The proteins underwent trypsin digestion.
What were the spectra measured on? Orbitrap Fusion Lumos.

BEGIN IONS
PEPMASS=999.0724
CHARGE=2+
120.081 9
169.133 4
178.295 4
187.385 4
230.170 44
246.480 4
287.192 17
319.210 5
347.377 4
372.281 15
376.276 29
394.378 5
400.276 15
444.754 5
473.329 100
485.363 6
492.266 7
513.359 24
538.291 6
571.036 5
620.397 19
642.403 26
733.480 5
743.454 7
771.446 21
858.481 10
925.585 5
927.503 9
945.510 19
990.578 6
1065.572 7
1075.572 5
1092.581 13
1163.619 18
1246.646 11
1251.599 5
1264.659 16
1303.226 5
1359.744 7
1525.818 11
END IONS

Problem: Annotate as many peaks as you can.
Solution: {"y1 +K(tmt)": 376.28, "y2 +P": 473.33, "y3 +F": 620.40, "y4 +L": 733.48, "b1 +(tmt)-G": 287.19, "b2 +L": 400.28, "b3 +L": 513.36, "b4 +E": 642.40, "b5 +E": 771.45, "b6 +S": 858.48, "b7 +S": 945.51, "b8 +F": 1092.58, "b9 +A": 1163.62, "b10 +T": 1264.66, "b7-18": 927.50, "b10-18": 1246.65, "b11-18": 1359.74, "a2": 372.28, "a3": 485.36, "a5": 743.45, "immonium F": 120.08, "intact tag": 230.17}

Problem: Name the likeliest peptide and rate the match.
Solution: {"(tmt)-GLLEESSFATLFPK(tmt)": "99%"}

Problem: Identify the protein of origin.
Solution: KRR1 small subunit processome component (A0A8C0Q153), residues 53 to 66; number of other genes with the same peptide: 5.

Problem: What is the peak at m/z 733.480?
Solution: That's y4 at m/z 733.480, in other words the last 4 residues (LFPK), charge 1+.

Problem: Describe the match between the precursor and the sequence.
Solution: The m/z should be 999.0716 in theory, so the error is +0.8 ppm.

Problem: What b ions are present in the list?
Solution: b1, b2, b3, b4, b5, b6, b7, b8, b9 and b10.